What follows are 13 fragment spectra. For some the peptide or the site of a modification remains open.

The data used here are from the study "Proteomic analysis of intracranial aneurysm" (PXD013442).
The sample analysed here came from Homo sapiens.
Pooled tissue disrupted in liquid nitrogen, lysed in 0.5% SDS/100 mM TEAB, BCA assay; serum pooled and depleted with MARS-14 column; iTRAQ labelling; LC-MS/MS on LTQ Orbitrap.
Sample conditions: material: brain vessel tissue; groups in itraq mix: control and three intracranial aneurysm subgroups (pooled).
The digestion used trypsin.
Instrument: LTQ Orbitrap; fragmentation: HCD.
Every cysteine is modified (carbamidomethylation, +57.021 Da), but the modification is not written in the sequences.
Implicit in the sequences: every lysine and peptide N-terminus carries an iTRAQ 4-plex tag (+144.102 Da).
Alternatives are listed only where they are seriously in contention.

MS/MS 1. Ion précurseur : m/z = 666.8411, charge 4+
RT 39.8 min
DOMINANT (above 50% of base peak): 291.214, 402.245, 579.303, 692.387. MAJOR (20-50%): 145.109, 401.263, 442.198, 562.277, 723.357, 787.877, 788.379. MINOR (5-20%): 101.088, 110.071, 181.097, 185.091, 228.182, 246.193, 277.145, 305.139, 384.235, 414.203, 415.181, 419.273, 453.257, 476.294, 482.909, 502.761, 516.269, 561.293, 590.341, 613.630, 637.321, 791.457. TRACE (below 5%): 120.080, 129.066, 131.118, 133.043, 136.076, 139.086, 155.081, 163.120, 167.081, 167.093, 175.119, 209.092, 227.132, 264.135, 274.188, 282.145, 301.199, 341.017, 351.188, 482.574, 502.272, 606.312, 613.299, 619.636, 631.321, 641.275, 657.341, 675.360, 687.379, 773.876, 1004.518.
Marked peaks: {"110.071": "imm(H)", "133.043": "imm(C(cam))", "136.076": "imm(Y)", "145.109": "intact tag", "155.081": "int. PG", "274.188": "y1-NH3", "277.145": "a1", "291.214": "y1", "305.139": "b1", "401.263": "y2-H2O", "402.245": "y2-NH3", "414.203": "a2", "415.181": "int. PTTD", "419.273": "y2", "442.198": "b2", "482.574": "b10 3+", "482.909": "b10 3+ 13C", "516.269": "b6 2+", "561.293": "y3-H2O", "562.277": "y3-NH3", "579.303": "y3", "590.341": "int. PGYK", "606.312": "b8-H2O 2+", "641.275": "int. PTTDEP", "675.360": "y4-NH3", "692.387": "y4", "723.357": "b10 2+", "787.877": "b11 2+", "788.379": "b11 2+ 13C", "791.457": "y5"}
Candidate: CHPGYKPTTDEPTTVICQK - 0.99

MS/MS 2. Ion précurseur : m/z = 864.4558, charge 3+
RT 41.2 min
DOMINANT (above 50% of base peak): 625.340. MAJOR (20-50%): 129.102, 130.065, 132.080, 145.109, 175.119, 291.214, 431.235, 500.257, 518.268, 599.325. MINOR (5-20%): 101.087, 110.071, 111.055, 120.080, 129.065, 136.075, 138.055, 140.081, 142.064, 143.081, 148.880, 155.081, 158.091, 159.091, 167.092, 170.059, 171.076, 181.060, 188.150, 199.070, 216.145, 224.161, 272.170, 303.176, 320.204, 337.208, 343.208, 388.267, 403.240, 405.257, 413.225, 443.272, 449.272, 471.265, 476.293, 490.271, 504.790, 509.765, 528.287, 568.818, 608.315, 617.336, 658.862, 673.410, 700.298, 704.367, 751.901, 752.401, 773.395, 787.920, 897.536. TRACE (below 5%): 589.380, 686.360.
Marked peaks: {"136.075": "imm(Y)", "145.109": "intact tag", "155.081": "int. PG", "158.091": "y1-NH3", "159.091": "imm(W)", "175.119": "y1", "188.150": "a1", "216.145": "b1", "272.170": "y2", "303.176": "b2", "343.208": "y3", "403.240": "a3", "413.225": "b3-H2O", "431.235": "b3", "449.272": "y7 2+", "471.265": "y4", "490.271": "a4", "500.257": "b4-H2O", "504.790": "y8-NH3 2+", "518.268": "b4", "528.287": "y5", "568.818": "y9-NH3 2+", "599.325": "b5-H2O", "608.315": "y6-NH3", "617.336": "b5", "625.340": "y6", "658.862": "y10 2+", "686.360": "b6-H2O", "704.367": "b6", "751.901": "y11 2+", "752.401": "y11 2+ 13C", "773.395": "b7-H2O", "897.536": "y7"}
Candidate: ASQSVSSNLAWYQQKPGQAPR - 0.99

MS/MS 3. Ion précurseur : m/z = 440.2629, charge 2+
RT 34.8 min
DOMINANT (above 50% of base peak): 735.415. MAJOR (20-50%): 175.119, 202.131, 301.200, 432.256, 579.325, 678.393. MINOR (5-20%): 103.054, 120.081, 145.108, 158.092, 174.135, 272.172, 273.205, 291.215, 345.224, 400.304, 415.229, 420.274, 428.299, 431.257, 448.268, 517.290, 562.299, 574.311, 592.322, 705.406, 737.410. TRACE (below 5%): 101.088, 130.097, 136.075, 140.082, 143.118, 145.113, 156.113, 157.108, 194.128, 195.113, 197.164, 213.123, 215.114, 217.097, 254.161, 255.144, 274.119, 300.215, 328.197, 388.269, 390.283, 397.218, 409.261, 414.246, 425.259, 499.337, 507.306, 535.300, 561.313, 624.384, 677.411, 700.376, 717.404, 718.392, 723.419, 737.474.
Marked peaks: {"120.081": "imm(F)", "145.108": "intact tag", "157.108": "y1-H2O", "158.092": "y1-NH3", "174.135": "a1", "175.119": "y1", "202.131": "b1", "273.205": "a2", "301.200": "b2", "328.197": "y3-NH3", "345.224": "y3", "414.246": "y4-H2O", "415.229": "y4-NH3", "420.274": "a3", "431.257": "prec-H2O 2+", "432.256": "y4", "448.268": "b3", "507.306": "a4", "517.290": "b4-H2O", "535.300": "b4", "561.313": "y5-H2O", "562.299": "y5-NH3", "574.311": "b5-H2O", "579.325": "y5", "592.322": "b5", "677.411": "a6", "678.393": "y6", "705.406": "b6"}
Candidate: GVFSGLR - 0.99

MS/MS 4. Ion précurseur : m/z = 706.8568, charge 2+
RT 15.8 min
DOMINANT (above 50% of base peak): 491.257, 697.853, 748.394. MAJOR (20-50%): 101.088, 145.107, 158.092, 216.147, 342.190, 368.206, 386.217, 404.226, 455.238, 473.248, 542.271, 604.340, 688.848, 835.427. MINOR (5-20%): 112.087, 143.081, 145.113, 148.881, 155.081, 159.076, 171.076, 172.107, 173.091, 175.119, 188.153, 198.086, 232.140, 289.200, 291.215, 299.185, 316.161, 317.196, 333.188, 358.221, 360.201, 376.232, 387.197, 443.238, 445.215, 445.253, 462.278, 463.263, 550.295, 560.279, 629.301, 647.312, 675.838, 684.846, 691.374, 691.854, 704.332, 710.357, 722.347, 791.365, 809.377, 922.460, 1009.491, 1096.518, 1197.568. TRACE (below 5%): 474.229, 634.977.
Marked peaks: {"112.087": "imm(R-NH3)", "145.107": "intact tag", "155.081": "int. AT-H2O", "158.092": "y1-NH3", "159.076": "int. SA", "173.091": "int. AT", "175.119": "y1", "188.153": "a1", "216.147": "b1", "232.140": "y2", "289.200": "a2", "299.185": "b2-H2O", "316.161": "y3-NH3", "317.196": "b2", "333.188": "y3", "376.232": "a3", "386.217": "b3-H2O", "387.197": "y4-NH3", "404.226": "b3", "463.263": "a4", "473.248": "b4-H2O", "474.229": "y5-NH3", "491.257": "b4", "560.279": "b5-H2O", "604.340": "y6", "647.312": "b6-H2O", "691.374": "y7", "697.853": "prec-H2O 2+", "704.332": "b7-H2O", "722.347": "b7", "748.394": "y8", "791.365": "b8-H2O", "809.377": "b8", "835.427": "y9", "922.460": "b9", "1009.491": "b10", "1096.518": "y12", "1197.568": "y13"}
Candidate: ATSSSSGSLSATGR - 0.99

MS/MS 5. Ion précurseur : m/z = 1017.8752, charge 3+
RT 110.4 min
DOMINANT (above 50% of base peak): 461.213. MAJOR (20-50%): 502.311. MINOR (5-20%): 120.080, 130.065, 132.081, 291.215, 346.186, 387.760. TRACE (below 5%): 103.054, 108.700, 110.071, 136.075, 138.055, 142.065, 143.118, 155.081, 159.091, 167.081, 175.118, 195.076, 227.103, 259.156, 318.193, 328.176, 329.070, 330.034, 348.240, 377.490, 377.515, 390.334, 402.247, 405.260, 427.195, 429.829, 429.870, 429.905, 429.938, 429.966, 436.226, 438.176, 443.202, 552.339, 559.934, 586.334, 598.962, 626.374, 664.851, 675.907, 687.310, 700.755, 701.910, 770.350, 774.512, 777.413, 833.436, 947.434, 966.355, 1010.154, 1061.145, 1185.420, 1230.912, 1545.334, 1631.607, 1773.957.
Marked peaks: {"120.080": "imm(F)", "155.081": "int. PG", "159.091": "imm(W)", "227.103": "int. PE", "259.156": "b2", "291.215": "y1", "318.193": "a3", "328.176": "b3-H2O", "346.186": "b3", "348.240": "y2", "387.760": "y5 2+", "402.247": "int. EK", "405.260": "y3", "443.202": "b4-H2O", "461.213": "b4", "502.311": "y4", "552.339": "y8 2+", "687.310": "b6", "770.350": "b7-H2O", "774.512": "y5"}
Candidate: GGSDPETTGIQIWSEVFTVEKPGGK - 0.90

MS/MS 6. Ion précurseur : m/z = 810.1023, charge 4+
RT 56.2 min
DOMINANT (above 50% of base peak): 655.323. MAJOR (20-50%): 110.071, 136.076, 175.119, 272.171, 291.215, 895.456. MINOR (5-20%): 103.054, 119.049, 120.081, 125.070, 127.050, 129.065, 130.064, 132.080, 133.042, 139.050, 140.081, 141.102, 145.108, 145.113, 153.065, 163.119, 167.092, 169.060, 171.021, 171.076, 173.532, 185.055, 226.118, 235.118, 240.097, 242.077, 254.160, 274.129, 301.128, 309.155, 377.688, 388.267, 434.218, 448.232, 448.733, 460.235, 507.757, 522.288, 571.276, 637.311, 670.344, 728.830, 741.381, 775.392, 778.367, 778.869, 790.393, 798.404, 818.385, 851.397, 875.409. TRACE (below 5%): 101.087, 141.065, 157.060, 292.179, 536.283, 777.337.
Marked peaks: {"110.071": "imm(H)", "120.081": "imm(F)", "129.065": "int. GA", "133.042": "imm(C(cam))", "136.076": "imm(Y)", "145.108": "intact tag", "175.119": "y1", "226.118": "int. PGA", "235.118": "int. HP", "292.179": "b1", "301.128": "int. YH", "434.218": "y3", "448.232": "y8 2+", "448.733": "y8 2+ 13C", "522.288": "b3-H2O", "571.276": "y4", "637.311": "b4-H2O", "655.323": "b4", "670.344": "y5", "728.830": "y12 2+", "741.381": "y6", "778.367": "y13 2+", "778.869": "y13 2+ 13C", "790.393": "a5", "798.404": "y7", "818.385": "b5", "875.409": "b6", "895.456": "y8"}
Candidate: FFTDYGCDMEQGSVCTYHPGAVHCVR - 0.99

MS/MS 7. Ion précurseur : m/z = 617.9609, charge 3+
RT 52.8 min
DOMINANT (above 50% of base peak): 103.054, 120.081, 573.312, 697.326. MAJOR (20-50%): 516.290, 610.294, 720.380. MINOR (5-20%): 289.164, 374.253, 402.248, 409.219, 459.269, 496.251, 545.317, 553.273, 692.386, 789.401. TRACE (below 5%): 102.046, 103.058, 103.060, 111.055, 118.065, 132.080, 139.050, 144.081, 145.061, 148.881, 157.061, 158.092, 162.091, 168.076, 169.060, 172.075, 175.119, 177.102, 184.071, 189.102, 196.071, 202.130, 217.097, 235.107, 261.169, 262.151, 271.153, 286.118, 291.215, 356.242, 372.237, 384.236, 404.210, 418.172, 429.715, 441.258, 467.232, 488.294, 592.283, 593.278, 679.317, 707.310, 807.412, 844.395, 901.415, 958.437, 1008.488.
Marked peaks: {"120.081": "imm(F)", "145.061": "int. SG", "158.092": "y1-NH3", "175.119": "y1", "202.130": "b1", "217.097": "int. FS-H2O", "235.107": "int. FS", "261.169": "a2", "262.151": "y2", "271.153": "b2-H2O", "289.164": "b2", "374.253": "a3", "384.236": "b3-H2O", "402.248": "b3", "409.219": "y3", "441.258": "b4-H2O", "459.269": "b4", "488.294": "a5", "496.251": "y4", "516.290": "b5", "545.317": "a6", "553.273": "y5", "573.312": "b6", "592.283": "y6-H2O", "610.294": "y6", "679.317": "y7-H2O", "692.386": "a7", "697.326": "y7", "720.380": "b7", "789.401": "b8-H2O", "807.412": "b8", "844.395": "y8", "901.415": "y9", "958.437": "y10", "1008.488": "b11"}
Candidate: GSLGGGFSSGGFSGGSFSR - 0.99

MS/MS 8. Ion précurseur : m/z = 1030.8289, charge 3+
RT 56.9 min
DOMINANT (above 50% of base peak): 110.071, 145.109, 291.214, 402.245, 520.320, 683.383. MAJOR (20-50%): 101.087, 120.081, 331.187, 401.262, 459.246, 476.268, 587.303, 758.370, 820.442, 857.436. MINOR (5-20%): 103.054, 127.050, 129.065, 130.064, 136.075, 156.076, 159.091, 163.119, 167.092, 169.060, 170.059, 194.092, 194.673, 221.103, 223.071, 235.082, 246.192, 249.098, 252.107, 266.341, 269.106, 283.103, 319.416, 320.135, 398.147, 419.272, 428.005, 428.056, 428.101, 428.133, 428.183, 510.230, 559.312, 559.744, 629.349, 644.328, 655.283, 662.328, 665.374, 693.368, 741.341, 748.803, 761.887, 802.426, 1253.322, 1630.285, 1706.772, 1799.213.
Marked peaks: {"110.071": "imm(H)", "120.081": "imm(F)", "136.075": "imm(Y)", "145.109": "intact tag", "159.091": "imm(W)", "252.107": "int. HN", "269.106": "int. MH", "291.214": "y1", "331.187": "b1", "398.147": "int. MHE", "401.262": "y2-H2O", "402.245": "y2-NH3", "419.272": "y2", "459.246": "b2", "520.320": "y3", "559.312": "a3", "587.303": "b3", "644.328": "b4", "665.374": "y4-H2O", "683.383": "y4", "741.341": "b5-NH3", "758.370": "b5", "802.426": "y5-H2O", "820.442": "y5", "857.436": "b6"}
Candidate: WQQGNVFSCSVMHEALHNHYTQK at M+1 - 0.90

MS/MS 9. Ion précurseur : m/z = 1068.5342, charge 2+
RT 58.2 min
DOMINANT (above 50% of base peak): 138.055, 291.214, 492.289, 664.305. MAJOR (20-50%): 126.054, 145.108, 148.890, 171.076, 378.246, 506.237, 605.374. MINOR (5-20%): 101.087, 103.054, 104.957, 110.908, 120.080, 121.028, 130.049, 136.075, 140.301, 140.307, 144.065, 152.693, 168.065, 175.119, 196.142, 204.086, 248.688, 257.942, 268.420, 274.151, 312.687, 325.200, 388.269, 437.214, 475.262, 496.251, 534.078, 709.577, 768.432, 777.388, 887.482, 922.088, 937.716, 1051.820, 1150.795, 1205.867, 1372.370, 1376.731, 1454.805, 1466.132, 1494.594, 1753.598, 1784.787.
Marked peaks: {"136.075": "imm(Y)", "145.108": "intact tag", "274.151": "b1", "291.214": "y1", "378.246": "y2", "437.214": "b2", "475.262": "y3-NH3", "492.289": "y3", "496.251": "a3", "506.237": "b3-H2O", "605.374": "y4", "664.305": "b5-H2O", "768.432": "y5", "777.388": "b6-H2O"}
Candidate: EYSGTIASEANTYLNSK - 0.90

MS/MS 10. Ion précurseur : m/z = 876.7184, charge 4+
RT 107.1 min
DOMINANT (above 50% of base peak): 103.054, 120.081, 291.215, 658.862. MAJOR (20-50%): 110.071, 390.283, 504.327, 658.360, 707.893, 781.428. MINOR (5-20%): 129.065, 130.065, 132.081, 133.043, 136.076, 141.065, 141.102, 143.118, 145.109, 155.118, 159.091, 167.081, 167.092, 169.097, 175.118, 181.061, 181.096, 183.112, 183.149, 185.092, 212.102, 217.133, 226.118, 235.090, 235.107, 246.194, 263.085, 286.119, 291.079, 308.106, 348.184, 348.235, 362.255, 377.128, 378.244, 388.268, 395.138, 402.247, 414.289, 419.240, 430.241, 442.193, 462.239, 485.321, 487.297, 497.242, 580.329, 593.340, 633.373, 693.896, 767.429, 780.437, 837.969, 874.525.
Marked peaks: {"120.081": "imm(F)", "133.043": "imm(C(cam))", "136.076": "imm(Y)", "145.109": "intact tag", "167.081": "int. SP-H2O", "185.092": "int. SP", "226.118": "int. PQ", "235.107": "int. FS", "291.215": "y1", "308.106": "int. CF", "377.128": "int. CFS-H2O", "390.283": "y2", "395.138": "int. CFS", "442.193": "int. PQTD", "487.297": "y3-NH3", "504.327": "y3", "633.373": "y4", "658.360": "b10 2+", "658.862": "b10 2+ 13C", "707.893": "b11 2+", "780.437": "y5", "781.428": "b12 2+", "837.969": "b13 2+", "874.525": "b6"}
Candidate: LRPLSYPQTDVFLVCFSVVSPSSFENVK - 0.90

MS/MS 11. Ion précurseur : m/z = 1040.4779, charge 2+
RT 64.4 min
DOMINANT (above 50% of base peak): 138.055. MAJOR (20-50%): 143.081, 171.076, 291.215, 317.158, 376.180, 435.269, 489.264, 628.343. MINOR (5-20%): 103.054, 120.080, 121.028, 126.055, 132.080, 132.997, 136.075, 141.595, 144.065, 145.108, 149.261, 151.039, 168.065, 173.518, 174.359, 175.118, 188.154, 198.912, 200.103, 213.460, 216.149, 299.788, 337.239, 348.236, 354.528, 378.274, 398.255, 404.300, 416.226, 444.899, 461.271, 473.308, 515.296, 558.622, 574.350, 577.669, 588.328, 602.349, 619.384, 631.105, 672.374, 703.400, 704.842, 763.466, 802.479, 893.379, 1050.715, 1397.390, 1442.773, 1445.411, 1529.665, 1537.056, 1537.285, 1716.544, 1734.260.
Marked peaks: {"120.080": "imm(F)", "136.075": "imm(Y)", "175.118": "y1", "188.154": "a1", "216.149": "b1", "376.180": "b2", "461.271": "a3", "489.264": "b3", "574.350": "a4", "602.349": "b4", "893.379": "y8-NH3"}
Candidate: ACLISM[Oxidation]GYNMGEAEFAR - 0.65; or ACLISMGYNM[Oxidation]GEAEFAR - 0.20
Too few site-determining ions to place the modification firmly.

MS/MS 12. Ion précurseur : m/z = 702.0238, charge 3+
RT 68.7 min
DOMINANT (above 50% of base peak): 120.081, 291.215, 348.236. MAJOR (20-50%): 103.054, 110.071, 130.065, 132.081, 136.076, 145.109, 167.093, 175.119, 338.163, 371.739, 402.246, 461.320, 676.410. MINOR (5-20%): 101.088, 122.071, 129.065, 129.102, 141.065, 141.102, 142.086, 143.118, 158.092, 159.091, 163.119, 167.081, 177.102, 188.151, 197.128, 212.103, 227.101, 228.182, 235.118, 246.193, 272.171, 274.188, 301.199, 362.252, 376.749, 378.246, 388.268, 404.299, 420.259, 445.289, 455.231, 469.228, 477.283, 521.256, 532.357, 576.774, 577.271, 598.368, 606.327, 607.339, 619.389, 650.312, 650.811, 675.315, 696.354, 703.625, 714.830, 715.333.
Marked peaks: {"120.081": "imm(F)", "136.076": "imm(Y)", "145.109": "intact tag", "274.188": "y1-NH3", "291.215": "y1", "338.163": "b5 2+", "348.236": "y2", "461.320": "y3", "469.228": "b7 2+", "532.357": "y4", "576.774": "b9 2+", "577.271": "b9 2+ 13C", "619.389": "y5", "650.312": "b10 2+", "650.811": "b10 2+ 13C", "675.315": "b5", "676.410": "y6", "714.830": "b11 2+", "715.333": "b11 2+ 13C"}
Candidate: DSGRDYVSQFEGSALGK - 0.99

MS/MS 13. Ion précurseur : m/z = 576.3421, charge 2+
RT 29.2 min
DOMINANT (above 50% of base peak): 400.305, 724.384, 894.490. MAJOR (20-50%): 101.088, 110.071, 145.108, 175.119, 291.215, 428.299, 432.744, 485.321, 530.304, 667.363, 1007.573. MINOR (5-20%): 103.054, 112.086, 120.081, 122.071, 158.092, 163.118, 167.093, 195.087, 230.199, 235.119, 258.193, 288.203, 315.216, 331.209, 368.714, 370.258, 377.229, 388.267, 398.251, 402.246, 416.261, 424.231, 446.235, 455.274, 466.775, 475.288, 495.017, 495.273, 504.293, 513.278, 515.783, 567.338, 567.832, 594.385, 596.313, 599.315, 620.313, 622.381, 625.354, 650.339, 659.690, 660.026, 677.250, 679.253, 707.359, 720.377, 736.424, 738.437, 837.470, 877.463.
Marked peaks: {"110.071": "imm(H)", "112.086": "imm(R-NH3)", "145.108": "intact tag", "158.092": "y1-NH3", "167.093": "int. GH-CO", "175.119": "y1", "195.087": "int. GH", "230.199": "a1", "258.193": "b1", "288.203": "y2", "315.216": "b2", "368.714": "b6 2+", "398.251": "y3-H2O", "400.305": "a3", "416.261": "y3", "424.231": "b7-NH3 2+", "428.299": "b3", "432.744": "b7 2+", "485.321": "b4", "513.278": "y4-NH3", "530.304": "y4", "567.338": "prec-H2O 2+", "567.832": "prec-NH3 2+", "594.385": "a5", "622.381": "b5", "650.339": "y5-NH3", "667.363": "y5", "707.359": "y6-NH3", "724.384": "y6", "736.424": "b6", "837.470": "y7", "877.463": "y8-NH3", "894.490": "y8"}
Candidate: LGLGHNQIR - 0.99